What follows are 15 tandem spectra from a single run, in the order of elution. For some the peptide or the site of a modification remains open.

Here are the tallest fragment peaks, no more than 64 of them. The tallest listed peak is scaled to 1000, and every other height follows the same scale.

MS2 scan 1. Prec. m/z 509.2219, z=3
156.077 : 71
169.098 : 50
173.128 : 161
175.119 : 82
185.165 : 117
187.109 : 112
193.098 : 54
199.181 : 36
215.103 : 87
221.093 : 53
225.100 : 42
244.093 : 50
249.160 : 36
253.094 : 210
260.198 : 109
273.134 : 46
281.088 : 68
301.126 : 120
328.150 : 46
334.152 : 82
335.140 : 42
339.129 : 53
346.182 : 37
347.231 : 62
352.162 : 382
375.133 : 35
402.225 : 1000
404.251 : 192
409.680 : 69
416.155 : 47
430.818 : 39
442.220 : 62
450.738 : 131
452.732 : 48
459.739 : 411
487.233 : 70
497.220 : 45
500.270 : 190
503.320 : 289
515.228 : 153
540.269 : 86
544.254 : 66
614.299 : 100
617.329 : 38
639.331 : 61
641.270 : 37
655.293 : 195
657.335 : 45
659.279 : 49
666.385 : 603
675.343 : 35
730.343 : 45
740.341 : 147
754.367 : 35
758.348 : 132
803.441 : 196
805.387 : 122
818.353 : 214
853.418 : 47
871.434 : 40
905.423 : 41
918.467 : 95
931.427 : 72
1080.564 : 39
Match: YGNEMLYN(+0.98)GHNGR
Estimated probability: 0.90
Alternatives: none
Explained peaks: y1 = 175.119, y3 = 346.182, y5 = 540.269, y6 = 655.293, y6^2+ = 328.150, y7 = 818.353, y7^2+ = 409.680, y8 = 931.427, b2 = 221.093, b3 = 335.140, a2 = 193.098

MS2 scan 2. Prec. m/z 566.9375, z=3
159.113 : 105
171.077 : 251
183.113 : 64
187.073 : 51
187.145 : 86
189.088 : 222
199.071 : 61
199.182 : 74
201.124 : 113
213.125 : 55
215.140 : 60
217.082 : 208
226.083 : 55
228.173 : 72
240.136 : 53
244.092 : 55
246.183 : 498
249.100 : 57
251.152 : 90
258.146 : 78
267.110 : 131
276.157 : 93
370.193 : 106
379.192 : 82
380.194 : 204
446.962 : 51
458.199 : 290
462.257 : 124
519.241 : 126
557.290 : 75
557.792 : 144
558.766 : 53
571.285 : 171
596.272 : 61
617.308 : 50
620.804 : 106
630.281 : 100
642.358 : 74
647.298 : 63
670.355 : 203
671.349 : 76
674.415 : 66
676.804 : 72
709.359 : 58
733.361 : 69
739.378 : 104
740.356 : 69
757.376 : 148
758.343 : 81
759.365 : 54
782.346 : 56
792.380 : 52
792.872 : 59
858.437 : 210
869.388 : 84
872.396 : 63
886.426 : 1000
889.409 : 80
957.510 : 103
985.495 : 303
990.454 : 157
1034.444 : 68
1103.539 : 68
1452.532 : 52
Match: N(+0.98)TIEHLTNQQNEEK
Estimated probability: 0.90
Alternatives: none
Explained peaks: y2 = 276.157, y4 = 519.241, y5 = 647.298, y7 = 889.409, y8 = 990.454, y9 = 1103.539, y10^2+ = 620.804, y13^2+ = 792.380, b2 = 217.082, b5 = 596.272, b6 = 709.359, y2-H2O = 258.146, y5-NH3 = 630.281, y6-NH3 = 758.343, y7-NH3 = 872.396, y11-NH3^2+ = 676.804, y12-NH3^2+ = 733.361, b2-H2O = 199.071, a2 = 189.088, IEH internal = 380.194

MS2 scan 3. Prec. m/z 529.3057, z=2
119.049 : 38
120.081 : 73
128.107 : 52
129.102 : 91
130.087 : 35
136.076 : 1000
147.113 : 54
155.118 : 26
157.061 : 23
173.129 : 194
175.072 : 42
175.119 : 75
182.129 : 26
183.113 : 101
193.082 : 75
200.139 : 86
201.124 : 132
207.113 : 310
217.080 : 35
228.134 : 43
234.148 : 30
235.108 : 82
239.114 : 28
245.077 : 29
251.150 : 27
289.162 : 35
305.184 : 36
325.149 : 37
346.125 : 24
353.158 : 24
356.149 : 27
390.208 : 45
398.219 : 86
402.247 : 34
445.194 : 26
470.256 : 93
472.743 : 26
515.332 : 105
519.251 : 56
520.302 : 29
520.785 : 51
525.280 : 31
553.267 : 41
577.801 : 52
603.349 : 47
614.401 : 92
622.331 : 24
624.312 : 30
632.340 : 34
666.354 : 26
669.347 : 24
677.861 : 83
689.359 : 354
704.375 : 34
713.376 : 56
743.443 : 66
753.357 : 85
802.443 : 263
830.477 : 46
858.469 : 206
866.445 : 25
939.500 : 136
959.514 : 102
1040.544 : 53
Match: QVNINALASK
Estimated probability: 0.75
Alternatives: none
Explained peaks: y1 = 147.113, y2 = 234.148, y3 = 305.184, y6 = 603.349, y8 = 830.477, b2 = 228.134, y1-H2O = 129.102, y1-NH3 = 130.087, b3-NH3 = 325.149, b6-H2O = 622.331, a2 = 200.139, parent-H2O^2+ = 520.302

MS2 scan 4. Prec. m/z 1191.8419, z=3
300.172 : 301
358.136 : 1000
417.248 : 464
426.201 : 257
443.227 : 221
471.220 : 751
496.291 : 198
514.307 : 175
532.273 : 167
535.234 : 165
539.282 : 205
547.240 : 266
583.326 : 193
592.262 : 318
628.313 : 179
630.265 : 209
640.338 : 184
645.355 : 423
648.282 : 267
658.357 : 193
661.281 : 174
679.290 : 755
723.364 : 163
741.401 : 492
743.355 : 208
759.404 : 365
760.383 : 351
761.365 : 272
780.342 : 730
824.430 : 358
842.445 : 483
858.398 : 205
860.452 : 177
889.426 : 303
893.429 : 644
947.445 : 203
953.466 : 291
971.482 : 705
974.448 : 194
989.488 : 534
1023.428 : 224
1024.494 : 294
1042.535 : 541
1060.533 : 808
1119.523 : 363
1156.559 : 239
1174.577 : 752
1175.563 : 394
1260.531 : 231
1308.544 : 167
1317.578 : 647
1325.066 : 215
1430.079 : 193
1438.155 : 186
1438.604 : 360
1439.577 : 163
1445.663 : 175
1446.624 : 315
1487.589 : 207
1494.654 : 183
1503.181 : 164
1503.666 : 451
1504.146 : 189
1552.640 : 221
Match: NENLLNENNMDNINMQEKS(+79.97)ETEEDLDLER
Estimated probability: 0.85
Alternatives: NENLLNENNMDNINMQEKSET(+79.97)EEDLDLER, probability 0.10
These differ only in where the modification sits.
Explained peaks, taking the likeliest candidate: y3 = 417.248, y4 = 532.273, y5 = 645.355, y6 = 760.383, y7 = 889.426, y9 = 1119.523, y16^2+ = 1023.428, y23^2+ = 1438.604, b3 = 358.136, b4 = 471.220, y6-NH3 = 743.355, y11-H3PO4 = 1317.578, y12-H3PO4 = 1445.663, y16-H3PO4^2+ = 974.448, y21-NH3^2+ = 1308.544, y22-H3PO4^2+ = 1325.066, y23-NH3^2+ = 1430.079, y24-H3PO4^2+ = 1446.624, y25-H3PO4^2+ = 1503.181, a4 = 443.227

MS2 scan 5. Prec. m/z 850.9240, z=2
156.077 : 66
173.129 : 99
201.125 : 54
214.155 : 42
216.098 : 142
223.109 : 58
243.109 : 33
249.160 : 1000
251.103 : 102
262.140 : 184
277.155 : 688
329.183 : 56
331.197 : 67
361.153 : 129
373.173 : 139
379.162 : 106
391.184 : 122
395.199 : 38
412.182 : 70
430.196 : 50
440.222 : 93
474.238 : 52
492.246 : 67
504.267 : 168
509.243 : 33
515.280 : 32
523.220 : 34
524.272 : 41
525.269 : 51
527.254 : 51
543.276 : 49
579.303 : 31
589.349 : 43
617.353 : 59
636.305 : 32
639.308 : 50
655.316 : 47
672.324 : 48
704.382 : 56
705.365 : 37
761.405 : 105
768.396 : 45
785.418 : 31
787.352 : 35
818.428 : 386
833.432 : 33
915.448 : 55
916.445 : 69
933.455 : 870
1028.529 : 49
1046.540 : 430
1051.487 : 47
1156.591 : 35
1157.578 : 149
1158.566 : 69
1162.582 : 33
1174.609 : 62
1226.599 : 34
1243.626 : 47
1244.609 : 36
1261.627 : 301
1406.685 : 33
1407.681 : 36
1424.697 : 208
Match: YLYSQLN(+0.98)GGSLLEDK
Estimated probability: 0.99
Alternatives: none
Explained peaks: y2 = 262.140, y3 = 391.184, y4 = 504.267, y5 = 617.353, y6 = 704.382, y7 = 761.405, y8 = 818.428, y9 = 933.455, y10 = 1046.540, y11 = 1174.609, y12 = 1261.627, y13 = 1424.697, b2 = 277.155, b3 = 440.222, b4 = 527.254, b5 = 655.316, b6 = 768.396, y3-H2O = 373.173, y9-H2O = 915.448, y10-H2O = 1028.529, y11-H2O = 1156.591, y11-NH3 = 1157.578, y12-H2O = 1243.626, y12-NH3 = 1244.609, y13-H2O = 1406.685, y13-NH3 = 1407.681, b4-H2O = 509.243, a2 = 249.160, SL-CO internal = 173.129, SL internal = 201.125, SQ internal = 216.098, YS-CO internal = 223.109, YS internal = 251.103, SQL internal = 329.183, YSQ-H2O internal = 361.153, YSQ internal = 379.162, LYSQ internal = 492.246

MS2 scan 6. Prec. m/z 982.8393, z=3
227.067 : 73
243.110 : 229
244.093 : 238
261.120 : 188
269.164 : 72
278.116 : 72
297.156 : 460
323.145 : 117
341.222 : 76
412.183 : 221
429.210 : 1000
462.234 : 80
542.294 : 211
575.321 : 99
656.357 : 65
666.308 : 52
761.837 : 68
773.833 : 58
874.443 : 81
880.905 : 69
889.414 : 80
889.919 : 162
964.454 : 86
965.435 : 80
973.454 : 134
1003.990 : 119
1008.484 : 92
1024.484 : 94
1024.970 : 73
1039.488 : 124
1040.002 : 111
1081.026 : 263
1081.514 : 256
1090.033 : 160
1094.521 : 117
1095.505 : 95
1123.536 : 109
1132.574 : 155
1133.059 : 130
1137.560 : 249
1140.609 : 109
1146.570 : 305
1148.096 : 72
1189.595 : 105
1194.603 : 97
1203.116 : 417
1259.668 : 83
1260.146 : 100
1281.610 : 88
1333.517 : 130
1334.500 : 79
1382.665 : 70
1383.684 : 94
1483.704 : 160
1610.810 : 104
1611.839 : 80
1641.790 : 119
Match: IINYAISEHVENAGVHSGDATLILPAQN
Estimated probability: 0.90
Alternatives: none
Explained peaks: y2 = 261.120, y4 = 429.210, y5 = 542.294, b3 = 341.222, b5 = 575.321, b10 = 1140.609, b12 = 1383.684, b15 = 1610.810, b16^2+ = 874.443, b19^2+ = 1003.990, b20^2+ = 1039.488, b21^2+ = 1090.033, b22^2+ = 1146.570, b23^2+ = 1203.116, b24^2+ = 1259.668, y2-H2O = 243.110, y2-NH3 = 244.093, y4-NH3 = 412.183, b21-H2O^2+ = 1081.026, b21-NH3^2+ = 1081.514, b22-H2O^2+ = 1137.560, b23-NH3^2+ = 1194.603, NY internal = 278.116, PAQ internal = 297.156, INYA internal = 462.234

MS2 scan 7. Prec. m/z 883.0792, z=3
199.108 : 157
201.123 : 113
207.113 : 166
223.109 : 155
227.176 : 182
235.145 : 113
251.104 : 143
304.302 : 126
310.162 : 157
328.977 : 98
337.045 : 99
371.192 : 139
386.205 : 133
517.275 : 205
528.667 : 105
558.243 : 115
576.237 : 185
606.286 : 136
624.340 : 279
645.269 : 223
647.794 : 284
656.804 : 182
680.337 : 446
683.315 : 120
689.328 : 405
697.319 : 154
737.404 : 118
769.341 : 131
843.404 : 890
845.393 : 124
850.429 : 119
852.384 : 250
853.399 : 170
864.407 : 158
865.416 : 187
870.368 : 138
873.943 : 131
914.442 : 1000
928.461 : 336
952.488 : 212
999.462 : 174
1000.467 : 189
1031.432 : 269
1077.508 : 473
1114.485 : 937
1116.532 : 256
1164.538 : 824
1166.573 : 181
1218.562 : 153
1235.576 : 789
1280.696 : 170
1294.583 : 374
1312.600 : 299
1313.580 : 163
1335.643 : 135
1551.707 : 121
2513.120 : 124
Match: YSTSHIYFDPTVASYAYYNLDR at M+1
Estimated probability: 0.99
Alternatives: none
Explained peaks: y4 = 517.275, y5 = 680.337, y6 = 843.404, y7 = 914.442, y8 = 1077.508, y9 = 1164.538, y10 = 1235.576, b2 = 251.104, b5 = 576.237, b6 = 689.328, b7 = 852.384, b8 = 999.462, b9 = 1114.485, b11 = 1312.600, b11^2+ = 656.804, y3-NH3 = 386.205, y10-NH3 = 1218.562, b11-H2O = 1294.583, b11-H2O^2+ = 647.794, b14-H2O = 1551.707, a2 = 223.109, PT internal = 199.108, TV internal = 201.123, b8 iso1 = 1000.467

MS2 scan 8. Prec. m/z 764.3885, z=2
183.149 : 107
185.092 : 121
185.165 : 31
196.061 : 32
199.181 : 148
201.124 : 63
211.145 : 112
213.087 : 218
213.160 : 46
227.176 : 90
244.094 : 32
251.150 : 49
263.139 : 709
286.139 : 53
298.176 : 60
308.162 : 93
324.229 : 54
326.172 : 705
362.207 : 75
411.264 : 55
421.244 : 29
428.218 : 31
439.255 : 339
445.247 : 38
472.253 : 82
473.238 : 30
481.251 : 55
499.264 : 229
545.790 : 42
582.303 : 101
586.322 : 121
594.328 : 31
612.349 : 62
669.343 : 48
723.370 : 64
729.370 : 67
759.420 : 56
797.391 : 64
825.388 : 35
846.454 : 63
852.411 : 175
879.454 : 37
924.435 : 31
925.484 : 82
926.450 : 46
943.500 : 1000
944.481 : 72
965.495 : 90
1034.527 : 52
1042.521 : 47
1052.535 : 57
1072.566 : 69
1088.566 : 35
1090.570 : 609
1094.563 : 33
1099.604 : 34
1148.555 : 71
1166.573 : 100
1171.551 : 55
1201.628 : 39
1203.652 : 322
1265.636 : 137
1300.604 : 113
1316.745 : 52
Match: HLLETEELSNVPF
Estimated probability: 0.99
Alternatives: none
Explained peaks: y2 = 263.139, y3 = 362.207, b2 = 251.150, b5 = 594.328, b6 = 723.370, b7 = 852.411, b8 = 965.495, b9 = 1052.535, b10 = 1166.573, b11 = 1265.636, b9-H2O = 1034.527, b10-H2O = 1148.555

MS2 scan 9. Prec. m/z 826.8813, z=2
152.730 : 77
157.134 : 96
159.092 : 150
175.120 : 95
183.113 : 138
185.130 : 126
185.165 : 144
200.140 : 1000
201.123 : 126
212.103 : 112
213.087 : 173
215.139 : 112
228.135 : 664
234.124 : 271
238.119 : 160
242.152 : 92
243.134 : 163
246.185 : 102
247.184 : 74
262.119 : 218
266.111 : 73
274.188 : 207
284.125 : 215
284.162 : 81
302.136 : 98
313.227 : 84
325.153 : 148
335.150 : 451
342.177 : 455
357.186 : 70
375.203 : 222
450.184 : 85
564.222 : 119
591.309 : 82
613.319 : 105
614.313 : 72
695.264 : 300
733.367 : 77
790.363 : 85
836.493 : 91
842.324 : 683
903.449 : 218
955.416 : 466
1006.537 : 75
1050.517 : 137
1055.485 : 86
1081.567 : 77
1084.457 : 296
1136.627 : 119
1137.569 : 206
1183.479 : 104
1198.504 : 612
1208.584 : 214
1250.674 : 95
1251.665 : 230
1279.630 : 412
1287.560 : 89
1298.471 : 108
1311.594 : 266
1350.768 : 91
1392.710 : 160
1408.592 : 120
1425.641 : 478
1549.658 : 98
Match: NINLNEIFMNDC(+57.02)R
Estimated probability: 0.99
Alternatives: none
Explained peaks: y1 = 175.120, y2 = 335.150, y3 = 450.184, y4 = 564.222, y5 = 695.264, y6 = 842.324, y7 = 955.416, y8 = 1084.457, y9 = 1198.504, y10 = 1311.594, y11 = 1425.641, b2 = 228.135, b3 = 342.177, y11-NH3 = 1408.592, b3-NH3 = 325.153, a2 = 200.140, EI-CO internal = 215.139, EI internal = 243.134

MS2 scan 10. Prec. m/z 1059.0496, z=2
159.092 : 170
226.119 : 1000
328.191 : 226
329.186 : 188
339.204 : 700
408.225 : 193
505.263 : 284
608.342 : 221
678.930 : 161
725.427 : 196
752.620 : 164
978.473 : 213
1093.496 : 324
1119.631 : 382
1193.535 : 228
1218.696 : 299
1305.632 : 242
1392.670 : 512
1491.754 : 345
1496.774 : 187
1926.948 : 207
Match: PQISSLVSLVDNMDITQEK
Estimated probability: 0.90
Alternatives: none
Explained peaks: y4 = 505.263, y8 = 978.473, y9 = 1093.496, y11 = 1305.632, y12 = 1392.670, y13 = 1491.754, b2 = 226.119, b3 = 339.204, b7 = 725.427, b4-H2O = 408.225, b6-H2O = 608.342

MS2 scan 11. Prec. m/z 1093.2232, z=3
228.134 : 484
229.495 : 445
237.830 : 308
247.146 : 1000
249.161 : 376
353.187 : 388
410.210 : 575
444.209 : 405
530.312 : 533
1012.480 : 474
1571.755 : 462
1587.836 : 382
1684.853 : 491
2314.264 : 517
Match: FVYLTENLEINQQIDDENDILNIHVFK at M+1
Estimated probability: 0.55
Alternatives: none
Explained peaks: y4 = 530.312, y14 = 1684.853, b2 = 247.146, b3 = 410.210, NL internal = 228.134

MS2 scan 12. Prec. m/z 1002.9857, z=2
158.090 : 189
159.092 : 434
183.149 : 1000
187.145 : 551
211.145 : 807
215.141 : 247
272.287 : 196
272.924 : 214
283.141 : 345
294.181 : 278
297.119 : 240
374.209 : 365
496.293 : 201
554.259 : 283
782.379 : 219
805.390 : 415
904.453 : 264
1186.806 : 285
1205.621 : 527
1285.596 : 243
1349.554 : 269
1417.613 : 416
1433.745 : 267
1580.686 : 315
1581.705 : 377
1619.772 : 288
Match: TLPIYFEETEDIMEFK
Estimated probability: 0.90
Alternatives: none
Explained peaks: y2 = 294.181, y4 = 554.259, y6 = 782.379, y11 = 1417.613, y12 = 1580.686, b2 = 215.141, a2 = 187.145, PIY internal = 374.209

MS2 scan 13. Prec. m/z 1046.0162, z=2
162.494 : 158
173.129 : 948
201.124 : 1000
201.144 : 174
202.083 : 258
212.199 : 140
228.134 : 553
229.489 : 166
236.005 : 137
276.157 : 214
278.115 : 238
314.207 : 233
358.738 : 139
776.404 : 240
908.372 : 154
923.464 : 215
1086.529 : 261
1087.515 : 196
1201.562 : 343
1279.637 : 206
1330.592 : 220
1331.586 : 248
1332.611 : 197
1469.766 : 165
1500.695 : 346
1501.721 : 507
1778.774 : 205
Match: TVINYGLEDYFC(+57.02)NLIEK
Estimated probability: 0.99
Alternatives: none
Explained peaks: y2 = 276.157, y6 = 776.404, y7 = 923.464, y8 = 1086.529, y9 = 1201.562, y10 = 1330.592, y12 = 1500.695, b2 = 201.124, b3 = 314.207, a2 = 173.129, IN internal = 228.134, NY internal = 278.115, y10 iso1 = 1331.586

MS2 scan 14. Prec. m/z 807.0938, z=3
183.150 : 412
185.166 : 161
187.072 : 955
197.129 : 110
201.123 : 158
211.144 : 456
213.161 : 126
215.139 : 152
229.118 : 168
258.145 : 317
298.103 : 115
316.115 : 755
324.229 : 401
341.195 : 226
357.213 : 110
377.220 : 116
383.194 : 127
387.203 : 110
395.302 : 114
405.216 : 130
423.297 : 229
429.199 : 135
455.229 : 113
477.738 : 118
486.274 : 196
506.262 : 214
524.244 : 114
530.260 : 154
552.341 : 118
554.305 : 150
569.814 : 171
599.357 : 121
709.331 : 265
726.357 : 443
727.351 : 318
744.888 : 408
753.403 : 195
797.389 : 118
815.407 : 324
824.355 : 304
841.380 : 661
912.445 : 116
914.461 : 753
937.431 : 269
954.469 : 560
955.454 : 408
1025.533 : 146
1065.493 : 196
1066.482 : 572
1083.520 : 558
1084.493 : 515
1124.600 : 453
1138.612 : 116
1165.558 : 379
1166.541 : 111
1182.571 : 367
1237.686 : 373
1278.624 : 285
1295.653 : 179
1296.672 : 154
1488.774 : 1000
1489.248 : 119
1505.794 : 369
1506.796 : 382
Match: GEELFT(-18.01)GVVPILVELDGDVNGHK
Estimated probability: 0.85
Alternatives: none
Explained peaks: y3 = 341.195, y4 = 455.229, y5 = 554.305, y7 = 726.357, y8 = 841.380, y9 = 954.469, y9^2+ = 477.738, y10 = 1083.520, y11 = 1182.571, y12 = 1295.653, y14 = 1505.794, y14^2+ = 753.403, b2 = 187.072, b3 = 316.115, b4 = 429.199, b8 = 815.407, b9 = 914.461, b11 = 1124.600, b12 = 1237.686, y7-NH3 = 709.331, y8-NH3 = 824.355, y9-NH3 = 937.431, y10-H2O = 1065.493, y10-NH3 = 1066.482, y11-NH3 = 1165.558, y12-NH3 = 1278.624, y14-NH3 = 1488.774, y14-NH3^2+ = 744.888, b3-H2O = 298.103, b8-H2O = 797.389, PI-CO internal = 183.150, LV-CO internal = 185.166, VP internal = 197.129, VE-CO internal = 201.123, PI internal = 211.144, LV internal = 213.161, VE internal = 229.118, PIL internal = 324.229, FT(-18.01)GV internal = 387.203, VPIL internal = 423.297, PILVE internal = 552.341, y14 iso1 = 1506.796

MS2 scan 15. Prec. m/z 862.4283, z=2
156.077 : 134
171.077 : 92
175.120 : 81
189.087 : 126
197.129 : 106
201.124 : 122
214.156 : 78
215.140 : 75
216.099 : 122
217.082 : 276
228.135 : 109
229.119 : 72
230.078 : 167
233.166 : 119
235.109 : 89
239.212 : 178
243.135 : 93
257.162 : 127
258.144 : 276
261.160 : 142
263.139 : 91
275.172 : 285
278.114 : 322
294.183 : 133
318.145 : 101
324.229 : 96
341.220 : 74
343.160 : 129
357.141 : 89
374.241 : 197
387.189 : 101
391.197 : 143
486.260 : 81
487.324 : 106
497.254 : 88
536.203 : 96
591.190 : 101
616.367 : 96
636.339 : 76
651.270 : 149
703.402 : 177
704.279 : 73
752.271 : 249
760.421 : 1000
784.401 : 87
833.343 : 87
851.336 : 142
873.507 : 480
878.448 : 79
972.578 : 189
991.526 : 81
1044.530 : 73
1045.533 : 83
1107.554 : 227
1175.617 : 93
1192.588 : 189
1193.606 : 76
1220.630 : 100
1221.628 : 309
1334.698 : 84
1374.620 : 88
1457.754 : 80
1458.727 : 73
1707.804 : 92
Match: TNDSLFNFFNDIFK at M+2
Estimated probability: 0.30
Alternatives: none
Explained peaks: y2 = 294.183, y5 = 636.339, y8 = 1044.530, b2 = 216.099, y8 iso1 = 1045.533

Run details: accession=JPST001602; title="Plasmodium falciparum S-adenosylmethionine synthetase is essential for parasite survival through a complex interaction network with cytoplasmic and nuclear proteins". Conditions of this sample: organism: Plasmodium falciparum; strain: NF54; extract: streptavidin pull-down of biotinylated proteins; method: nanoLC-MS/MS Orbitrap Exploris 480 DDA positive mode. The peptides result from digestion with trypsin. The peptide ions were fragmented by HCD.